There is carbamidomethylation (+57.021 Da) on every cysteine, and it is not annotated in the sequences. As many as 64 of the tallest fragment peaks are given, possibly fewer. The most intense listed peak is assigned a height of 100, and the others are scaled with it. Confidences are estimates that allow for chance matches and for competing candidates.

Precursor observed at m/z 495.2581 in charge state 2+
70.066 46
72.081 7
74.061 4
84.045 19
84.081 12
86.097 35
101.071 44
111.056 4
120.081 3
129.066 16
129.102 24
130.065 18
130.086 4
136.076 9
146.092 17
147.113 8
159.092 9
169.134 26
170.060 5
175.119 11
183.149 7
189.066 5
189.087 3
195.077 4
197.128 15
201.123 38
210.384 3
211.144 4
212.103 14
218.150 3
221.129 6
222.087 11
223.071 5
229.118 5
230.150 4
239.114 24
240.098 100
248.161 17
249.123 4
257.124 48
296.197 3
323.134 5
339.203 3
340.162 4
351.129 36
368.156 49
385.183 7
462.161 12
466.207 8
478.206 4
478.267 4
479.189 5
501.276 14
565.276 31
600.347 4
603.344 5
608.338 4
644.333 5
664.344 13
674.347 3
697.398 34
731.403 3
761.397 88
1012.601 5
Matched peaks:
mz,ion
175.119,y1 +R
466.207,y4 +M[Oxidation]GS
565.276,y5 +V
664.344,y6 +V
761.397,y7 +P
229.118,b2 +DI
501.276,y5-64
600.347,y6-64
697.398,y7-64
201.123,a2
296.197,PVV internal
70.066,P immonium
72.081,V immonium
86.097,L/I immonium
Interpretation: DIPVVM[Oxidation]GSR
Conf.: high
Molecular formula: C41H72N12O14S; Backbone bonds with an ion: 5 of 8; From protein: Putative subtilase family protein (NCAV_0189, A0A2K5AP55); Measured neutral mass: 988.502 Da

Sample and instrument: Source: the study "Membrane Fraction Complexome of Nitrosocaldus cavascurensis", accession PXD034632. The sample comes from Candidatus Nitrosocaldus cavascurensis. Conditions of this sample: material: cell membrane fraction; medium: freshwater medium with 1 mM ammonium chloride and 1 mM pyruvate; setting: bioreactor batch culture at 68 °C, pH 7.0; extract: n-dodecyl-beta-D-maltoside solubilized membrane proteins, blue-native PAGE gel bands. The digesting enzyme was trypsin. The instrument used was Q Exactive HF. Multiply charged fragments may be listed at their singly charged m/z, since the data were charge-deconvoluted.